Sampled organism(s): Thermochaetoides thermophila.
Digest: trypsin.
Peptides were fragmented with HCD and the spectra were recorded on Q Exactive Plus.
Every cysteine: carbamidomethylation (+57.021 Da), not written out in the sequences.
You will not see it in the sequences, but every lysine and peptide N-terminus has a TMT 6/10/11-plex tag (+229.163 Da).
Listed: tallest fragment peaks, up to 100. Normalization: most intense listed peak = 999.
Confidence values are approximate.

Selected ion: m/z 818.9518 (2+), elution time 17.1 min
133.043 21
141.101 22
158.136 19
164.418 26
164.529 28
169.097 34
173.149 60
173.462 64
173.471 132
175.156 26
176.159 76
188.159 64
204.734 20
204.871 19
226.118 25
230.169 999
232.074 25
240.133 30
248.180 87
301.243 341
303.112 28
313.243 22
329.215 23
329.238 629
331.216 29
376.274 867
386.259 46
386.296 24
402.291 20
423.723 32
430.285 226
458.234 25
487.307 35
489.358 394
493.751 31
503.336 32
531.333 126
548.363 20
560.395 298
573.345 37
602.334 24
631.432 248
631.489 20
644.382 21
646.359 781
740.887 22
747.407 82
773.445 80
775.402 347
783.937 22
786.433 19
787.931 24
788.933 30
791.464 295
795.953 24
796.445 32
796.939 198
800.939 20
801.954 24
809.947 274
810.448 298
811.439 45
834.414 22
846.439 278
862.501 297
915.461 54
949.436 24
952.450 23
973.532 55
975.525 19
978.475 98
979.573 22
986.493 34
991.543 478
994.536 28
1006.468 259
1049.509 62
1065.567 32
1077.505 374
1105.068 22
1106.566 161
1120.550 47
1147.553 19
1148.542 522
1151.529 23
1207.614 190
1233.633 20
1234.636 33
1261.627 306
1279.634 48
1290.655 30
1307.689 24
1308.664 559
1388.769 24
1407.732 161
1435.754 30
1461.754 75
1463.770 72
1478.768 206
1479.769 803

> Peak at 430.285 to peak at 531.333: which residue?
The match is threonine (T): gap 101.048, residue mass 101.048.

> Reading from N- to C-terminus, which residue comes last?
K, that is, lysine.

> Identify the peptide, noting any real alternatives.
VTTDEACAAIK (prob. 0.99)

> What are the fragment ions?
133.043: imm C(cam), 230.169: intact tag, 232.074: int AC, 301.243: a1, 303.112: int ACA, 329.238: b1, 376.274: y1, 402.291: a2, 430.285: b2, 489.358: y2, 503.336: a3, 531.333: b3, 560.395: y3, 631.432: y4, 646.359: b4, 747.407: a5, 775.402: b5, 791.464: y5, 809.947: prec-H2O^2, 810.448: prec-H2O^2+i, 846.439: b6, 862.501: y6, 973.532: y7-H2O, 978.475: a7, 991.543: y7, 1006.468: b7, 1049.509: a8, 1077.505: b8, 1106.566: y8, 1120.550: a9, 1148.542: b9, 1207.614: y9, 1233.633: a10, 1261.627: b10, 1290.655: y10-H2O, 1308.664: y10

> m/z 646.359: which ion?
You are looking at b4 at m/z 646.359, which corresponds to the first 4 residues (VTTD), charge 1+.